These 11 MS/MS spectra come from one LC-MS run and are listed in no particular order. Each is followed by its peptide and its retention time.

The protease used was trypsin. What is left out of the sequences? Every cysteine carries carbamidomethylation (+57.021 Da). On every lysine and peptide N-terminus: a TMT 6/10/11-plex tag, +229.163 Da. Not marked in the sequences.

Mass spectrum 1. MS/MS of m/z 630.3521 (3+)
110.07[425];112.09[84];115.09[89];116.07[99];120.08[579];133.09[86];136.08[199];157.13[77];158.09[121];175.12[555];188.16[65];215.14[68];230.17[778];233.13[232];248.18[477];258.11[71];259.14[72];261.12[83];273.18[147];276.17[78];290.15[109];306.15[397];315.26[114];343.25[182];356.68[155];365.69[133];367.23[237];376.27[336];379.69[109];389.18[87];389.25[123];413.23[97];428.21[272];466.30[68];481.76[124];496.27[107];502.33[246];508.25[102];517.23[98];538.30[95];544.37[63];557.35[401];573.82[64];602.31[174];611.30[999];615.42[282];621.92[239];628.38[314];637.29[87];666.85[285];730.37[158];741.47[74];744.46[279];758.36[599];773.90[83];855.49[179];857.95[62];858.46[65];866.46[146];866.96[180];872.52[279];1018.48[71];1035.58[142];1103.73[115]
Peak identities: 112.09 imm(R-NH3), 120.08 imm(F), 158.09 y1-NH3, 175.12 y1, 230.17 tag ion, 315.26 a1, 343.25 b1, 508.25 y4, 557.35 b3, 628.38 b4, 637.29 y5, 666.85 y11 2+, 741.47 b5, 773.90 y13 2+
Rank 1: LVDAINQLREGFER [very strong]
Probably mixed in: HEDFPYQEILLTR, charge 3, m/z 630.67; its peaks: 276.17 y2, 389.25 y3, 496.27 b2, 502.33 y4, 611.30 b3, 615.42 y5, 744.46 y6, 758.36 b4, 872.52 y7, 1018.48 b6, 1035.58 y8
RT: 68.0 min

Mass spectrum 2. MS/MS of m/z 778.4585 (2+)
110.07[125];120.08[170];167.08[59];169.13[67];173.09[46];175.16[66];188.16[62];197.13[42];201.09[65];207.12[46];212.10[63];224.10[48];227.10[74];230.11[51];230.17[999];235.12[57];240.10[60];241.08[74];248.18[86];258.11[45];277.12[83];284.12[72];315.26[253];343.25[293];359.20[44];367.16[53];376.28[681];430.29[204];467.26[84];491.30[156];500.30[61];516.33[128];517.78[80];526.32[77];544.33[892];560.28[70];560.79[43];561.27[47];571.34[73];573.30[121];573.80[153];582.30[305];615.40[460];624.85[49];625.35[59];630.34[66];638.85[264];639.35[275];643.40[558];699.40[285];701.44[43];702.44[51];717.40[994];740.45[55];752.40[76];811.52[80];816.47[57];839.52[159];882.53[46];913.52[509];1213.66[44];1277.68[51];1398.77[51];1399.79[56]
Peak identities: 169.13 int. VP-CO, 197.13 int. VP, 227.10 int. PE, 230.17 tag ion, 315.26 a1, 343.25 b1, 376.28 y1, 430.29 b2, 491.30 y2, 516.33 a3, 526.32 b3-H2O, 544.33 b3, 615.40 a4, 643.40 b4, 717.40 y4, 740.45 b5, 811.52 a6, 816.47 y5, 839.52 b6, 913.52 y6, 1213.66 y9
Rank 1: ISNVPVPEDK [very strong]
RT: 45.1 min

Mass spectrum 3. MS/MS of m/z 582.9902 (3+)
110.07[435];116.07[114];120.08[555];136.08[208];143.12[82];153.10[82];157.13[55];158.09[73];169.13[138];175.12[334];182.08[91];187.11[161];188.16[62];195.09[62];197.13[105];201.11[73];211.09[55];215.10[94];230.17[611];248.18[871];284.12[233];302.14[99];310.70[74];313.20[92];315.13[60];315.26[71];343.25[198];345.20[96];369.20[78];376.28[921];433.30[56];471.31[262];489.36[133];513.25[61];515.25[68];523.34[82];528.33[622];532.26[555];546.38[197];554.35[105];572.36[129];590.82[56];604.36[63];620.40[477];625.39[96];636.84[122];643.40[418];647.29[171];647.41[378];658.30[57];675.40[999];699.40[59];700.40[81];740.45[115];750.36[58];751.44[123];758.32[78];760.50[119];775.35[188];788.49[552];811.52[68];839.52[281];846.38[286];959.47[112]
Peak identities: 110.07 imm(H), 120.08 imm(F), 136.08 imm(Y), 158.09 y1-NH3, 175.12 y1, 195.09 int. GH, 230.17 tag ion, 315.13 int. AQD, 315.26 a1, 343.25 b1, 369.20 y3, 471.31 b2, 528.33 b3, 532.26 y4, 647.29 y5, 647.41 a4, 675.40 b4, 758.32 y6-NH3, 760.50 a5, 775.35 y6, 788.49 b5, 846.38 y7, 959.47 y8
Rank 1: LQGFIIAQDYGHR [very strong]
RT: 56.6 min

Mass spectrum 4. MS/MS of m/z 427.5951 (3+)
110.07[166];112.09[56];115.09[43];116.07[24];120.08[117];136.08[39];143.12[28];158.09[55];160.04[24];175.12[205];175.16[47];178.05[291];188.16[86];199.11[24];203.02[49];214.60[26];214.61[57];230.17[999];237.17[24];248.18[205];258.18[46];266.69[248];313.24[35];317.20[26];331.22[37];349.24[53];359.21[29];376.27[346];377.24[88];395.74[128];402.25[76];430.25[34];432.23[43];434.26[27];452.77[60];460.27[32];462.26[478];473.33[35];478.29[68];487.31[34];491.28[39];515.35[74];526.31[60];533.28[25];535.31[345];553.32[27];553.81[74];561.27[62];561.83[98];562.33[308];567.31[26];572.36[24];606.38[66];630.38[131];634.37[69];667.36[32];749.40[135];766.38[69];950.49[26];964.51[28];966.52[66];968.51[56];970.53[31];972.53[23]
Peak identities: 112.09 imm(R-NH3), 120.08 imm(F), 230.17 tag ion, 258.18 y2-NH3 2+, 266.69 y2 2+, 349.24 a1, 376.27 y1, 377.24 b1, 402.25 y5 2+, 452.77 y6 2+, 460.27 b2-H2O, 478.29 b2, 515.35 y2-NH3, 535.31 b3, 606.38 a4, 630.38 y3-NH3, 634.37 b4, 749.40 b5
Rank 1: FTGVDRK [very strong]
RT: 34.8 min

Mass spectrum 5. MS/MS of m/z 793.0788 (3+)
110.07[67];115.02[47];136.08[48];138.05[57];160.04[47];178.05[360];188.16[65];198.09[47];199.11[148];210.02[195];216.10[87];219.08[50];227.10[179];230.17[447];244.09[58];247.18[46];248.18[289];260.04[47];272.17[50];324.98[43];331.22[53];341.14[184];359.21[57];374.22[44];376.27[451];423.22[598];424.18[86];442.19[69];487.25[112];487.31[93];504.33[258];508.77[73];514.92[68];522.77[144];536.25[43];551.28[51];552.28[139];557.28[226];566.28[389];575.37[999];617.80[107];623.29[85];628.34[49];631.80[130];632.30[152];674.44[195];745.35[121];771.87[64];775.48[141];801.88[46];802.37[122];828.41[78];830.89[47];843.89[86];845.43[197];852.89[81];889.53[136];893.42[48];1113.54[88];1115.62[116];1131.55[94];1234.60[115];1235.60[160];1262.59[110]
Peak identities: 198.09 int. NT-H2O, 199.11 int. PE-CO, 216.10 int. NT, 219.08 int. SM, 227.10 int. PE, 230.17 tag ion, 244.09 int. DQ, 331.22 a1, 341.14 int. PEN, 359.21 b1, 376.27 y1, 423.22 b5 2+, 442.19 int. PENT, 487.25 b6 2+, 487.31 y2-NH3, 504.33 y2, 522.77 b7 2+, 557.28 b8-H2O 2+, 566.28 b8 2+, 575.37 y3, 623.29 b9-NH3 2+, 631.80 b9 2+, 632.30 b9 2+ isotope, 674.44 y4, 775.48 y5, 801.88 b12 2+, 843.89 b13-NH3 2+, 845.43 b5, 889.53 y6, 1113.54 b8-H2O, 1115.62 y8, 1131.55 b8, 1234.60 a9, 1235.60 a9 isotope, 1262.59 b9
Rank 1: ERNTDQASMPENTVAQK [very strong]
RT: 32.4 min

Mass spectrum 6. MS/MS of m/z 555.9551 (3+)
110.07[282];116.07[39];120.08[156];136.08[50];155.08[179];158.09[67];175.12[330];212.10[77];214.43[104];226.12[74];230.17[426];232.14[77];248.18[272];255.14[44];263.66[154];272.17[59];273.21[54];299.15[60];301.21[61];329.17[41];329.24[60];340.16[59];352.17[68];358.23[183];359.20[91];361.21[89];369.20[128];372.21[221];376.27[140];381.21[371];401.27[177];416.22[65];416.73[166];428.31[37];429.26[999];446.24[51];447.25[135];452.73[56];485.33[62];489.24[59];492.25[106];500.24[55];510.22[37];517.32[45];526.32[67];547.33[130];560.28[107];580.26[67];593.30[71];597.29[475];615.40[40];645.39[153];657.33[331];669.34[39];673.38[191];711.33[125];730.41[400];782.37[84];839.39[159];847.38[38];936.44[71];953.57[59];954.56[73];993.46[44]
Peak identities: 110.07 imm(H), 120.08 imm(F), 155.08 int. GP, 158.09 y1-NH3, 175.12 y1, 212.10 int. NP, 226.12 int. GAP, 230.17 tag ion, 232.14 y2, 273.21 a1, 299.15 y5 2+, 301.21 b1, 340.16 int. PGAN, 352.17 y3-NH3, 358.23 b2, 369.20 y3, 401.27 a3, 429.26 b3, 500.24 y4, 526.32 b4, 580.26 y5-NH3, 597.29 y5, 645.39 a5, 673.38 b5, 711.33 y6, 730.41 b6, 782.37 y7, 839.39 y8, 936.44 y9, 993.46 y10
Rank 1: AGAPFGPGANPMHGR [very strong]
RT: 38.6 min

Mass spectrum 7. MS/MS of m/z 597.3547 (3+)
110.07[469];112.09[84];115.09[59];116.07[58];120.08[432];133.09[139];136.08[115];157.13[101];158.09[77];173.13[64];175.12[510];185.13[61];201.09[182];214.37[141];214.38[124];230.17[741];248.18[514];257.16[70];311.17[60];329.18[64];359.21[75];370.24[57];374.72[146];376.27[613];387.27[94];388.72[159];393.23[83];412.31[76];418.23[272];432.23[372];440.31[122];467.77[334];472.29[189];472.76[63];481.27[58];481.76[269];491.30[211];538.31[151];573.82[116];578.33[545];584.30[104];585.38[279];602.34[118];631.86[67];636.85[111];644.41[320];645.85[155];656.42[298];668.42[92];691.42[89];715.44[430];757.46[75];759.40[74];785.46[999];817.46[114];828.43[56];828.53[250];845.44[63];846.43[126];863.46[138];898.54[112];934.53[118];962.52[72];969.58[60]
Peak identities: 112.09 imm(R-NH3), 120.08 imm(F), 158.09 y1-NH3, 175.12 y1, 230.17 tag ion, 257.16 y2-NH3, 329.18 int. LAGS, 370.24 y3-NH3, 387.27 y3, 388.72 b5 2+, 432.23 b6 2+, 472.76 b7-H2O 2+, 481.76 b7 2+, 538.31 b8 2+, 573.82 b9 2+, 602.34 b10 2+, 636.85 b11-H2O 2+, 644.41 y6, 645.85 b11 2+, 715.44 y7, 759.40 b5-NH3, 828.53 y8, 845.44 b6-H2O, 846.43 b6-NH3, 863.46 b6, 934.53 a7, 962.52 b7
Rank 1: RFGGESVLAGSIIVR [very strong]
Probably mixed in: ELLAEIAELSDK, charge 3, m/z 597.02; its peaks: 376.27 y1, 472.29 b2, 491.30 y2, 578.33 y3, 585.38 b3, 656.42 b4, 691.42 y4, 785.46 b5, 898.54 b6, 969.58 b7
RT: 74.3 min

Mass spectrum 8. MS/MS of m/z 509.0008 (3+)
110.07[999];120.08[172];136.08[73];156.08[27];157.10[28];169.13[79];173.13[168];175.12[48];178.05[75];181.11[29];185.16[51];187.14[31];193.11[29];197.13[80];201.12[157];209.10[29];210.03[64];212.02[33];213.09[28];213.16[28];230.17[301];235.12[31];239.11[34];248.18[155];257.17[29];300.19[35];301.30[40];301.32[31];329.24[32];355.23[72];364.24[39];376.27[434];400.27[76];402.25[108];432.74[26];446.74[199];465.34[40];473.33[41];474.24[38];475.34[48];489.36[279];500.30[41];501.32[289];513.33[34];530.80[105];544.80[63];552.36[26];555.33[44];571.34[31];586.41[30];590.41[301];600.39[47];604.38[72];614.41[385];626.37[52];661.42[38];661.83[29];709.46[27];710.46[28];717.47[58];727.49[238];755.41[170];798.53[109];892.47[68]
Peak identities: 110.07 imm(H), 173.13 int. TV-CO, 181.11 int. AH-CO, 185.16 int. VI-CO, 201.12 int. TV, 209.10 int. AH, 213.16 int. VI, 230.17 tag ion, 239.11 int. HT, 355.23 y4-H2O 2+, 364.24 y4 2+, 376.27 y1, 402.25 b2, 473.33 a3, 489.36 y2, 501.32 b3, 586.41 a4, 590.41 y3, 604.38 y9-NH3 2+, 614.41 b4, 709.46 y4-H2O, 727.49 b5, 798.53 b6
Rank 1: ATVILAHTIK [very strong]
RT: 51.6 min

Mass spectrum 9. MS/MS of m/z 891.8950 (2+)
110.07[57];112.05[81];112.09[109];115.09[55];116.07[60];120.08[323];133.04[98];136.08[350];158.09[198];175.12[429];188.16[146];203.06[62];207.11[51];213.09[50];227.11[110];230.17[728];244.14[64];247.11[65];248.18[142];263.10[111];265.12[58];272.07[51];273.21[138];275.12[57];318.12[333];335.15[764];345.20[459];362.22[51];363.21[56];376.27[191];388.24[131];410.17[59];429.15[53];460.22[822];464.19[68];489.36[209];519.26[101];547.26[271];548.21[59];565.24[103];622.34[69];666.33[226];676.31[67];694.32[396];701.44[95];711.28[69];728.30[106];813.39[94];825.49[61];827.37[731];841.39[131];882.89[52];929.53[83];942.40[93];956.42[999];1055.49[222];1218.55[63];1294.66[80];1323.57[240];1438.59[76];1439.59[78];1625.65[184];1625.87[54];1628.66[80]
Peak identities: 112.09 imm(R-NH3), 120.08 imm(F), 133.04 imm(C(cam)), 136.08 imm(Y), 158.09 y1-NH3, 175.12 y1, 230.17 tag ion, 247.11 int. YT-H2O, 263.10 int. FD, 265.12 int. YT, 318.12 y2-NH3, 335.15 y2, 345.20 b1, 410.17 int. FFD, 460.22 b2, 464.19 y3, 519.26 a3, 547.26 b3, 548.21 y4-NH3, 565.24 y4, 666.33 a4, 676.31 b4-H2O, 694.32 b4, 711.28 y5-NH3, 728.30 y5, 813.39 a5, 827.37 y6, 841.39 b5, 882.89 precursor-H2O 2+, 942.40 y7, 956.42 b6, 1055.49 b7, 1218.55 b8, 1323.57 y10, 1438.59 y11, 1439.59 y11 isotope
Rank 1: DDSFFDVYTECR [very strong]
RT: 58.0 min

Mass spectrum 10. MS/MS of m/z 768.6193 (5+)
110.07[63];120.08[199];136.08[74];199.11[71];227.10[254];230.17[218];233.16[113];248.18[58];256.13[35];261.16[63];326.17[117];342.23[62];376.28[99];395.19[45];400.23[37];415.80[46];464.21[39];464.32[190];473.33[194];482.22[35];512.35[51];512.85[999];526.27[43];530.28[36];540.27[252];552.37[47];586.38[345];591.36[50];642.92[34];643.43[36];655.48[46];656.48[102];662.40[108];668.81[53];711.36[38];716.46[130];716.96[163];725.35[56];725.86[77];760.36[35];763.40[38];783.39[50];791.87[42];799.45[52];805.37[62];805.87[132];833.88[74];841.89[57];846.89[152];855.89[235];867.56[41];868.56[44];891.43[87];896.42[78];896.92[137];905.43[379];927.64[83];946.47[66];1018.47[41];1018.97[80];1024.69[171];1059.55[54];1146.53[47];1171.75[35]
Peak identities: 120.08 imm(F), 199.11 int. PE-CO, 227.10 int. PE, 230.17 tag ion, 233.16 int. FI-CO, 261.16 int. FI, 326.17 int. VPE, 342.23 y5 3+, 376.28 y1, 415.80 y3 2+, 464.32 y4 2+, 473.33 y2, 512.85 y5 2+, 540.27 b5 2+, 552.37 int. PPK, 586.38 y6 2+, 642.92 y7 2+, 643.43 y7 2+ isotope, 668.81 b7 2+, 716.46 y8 2+, 716.96 y8 2+ isotope, 725.35 b8 2+, 725.86 b8 2+ isotope, 805.37 b9 2+, 846.89 b10-H2O 2+, 855.89 b10 2+, 896.42 b11-H2O 2+, 896.92 b11-H2O 2+ isotope, 905.43 b11 2+, 927.64 y4, 1018.47 b13 2+, 1018.97 b13 2+ isotope, 1024.69 y5, 1146.53 b16-NH3 2+, 1171.75 y6
Rank 1: DCGCKPCICTVPEVSSVFIFPPKPK [very strong]
Probably mixed in: DVLMEEIVANYHANTK, charge 3, m/z 769.08; its peaks: 591.36 y3, 662.40 y4, 946.47 b6, 1059.55 b7
RT: 61.9 min

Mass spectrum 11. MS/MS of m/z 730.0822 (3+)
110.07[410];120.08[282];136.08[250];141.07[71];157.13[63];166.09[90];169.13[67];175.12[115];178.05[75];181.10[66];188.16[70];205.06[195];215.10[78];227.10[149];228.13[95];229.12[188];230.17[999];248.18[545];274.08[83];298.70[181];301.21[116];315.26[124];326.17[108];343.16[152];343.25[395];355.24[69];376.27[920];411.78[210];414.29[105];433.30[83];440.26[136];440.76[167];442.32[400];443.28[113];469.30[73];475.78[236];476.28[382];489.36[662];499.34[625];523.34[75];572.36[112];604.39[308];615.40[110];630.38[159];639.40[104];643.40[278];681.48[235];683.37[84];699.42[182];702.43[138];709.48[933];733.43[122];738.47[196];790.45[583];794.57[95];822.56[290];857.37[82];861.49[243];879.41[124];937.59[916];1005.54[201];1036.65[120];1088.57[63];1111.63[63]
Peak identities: 205.06 int. M(ox)G, 215.10 int. DV, 229.12 int. ID, 230.17 tag ion, 315.26 a1, 343.25 b1, 376.27 y1, 442.32 b2, 489.36 y2, 499.34 b3, 604.39 y3, 681.48 a5, 709.48 b5, 733.43 y4, 790.45 y5, 794.57 a6, 822.56 b6, 861.49 y6, 937.59 b7, 1005.54 y8, 1036.65 b8, 1088.57 y9-CH4SO
Rank 1: LVGPLIDVM(ox)GSAGEDLK [very strong]
RT: 62.1 min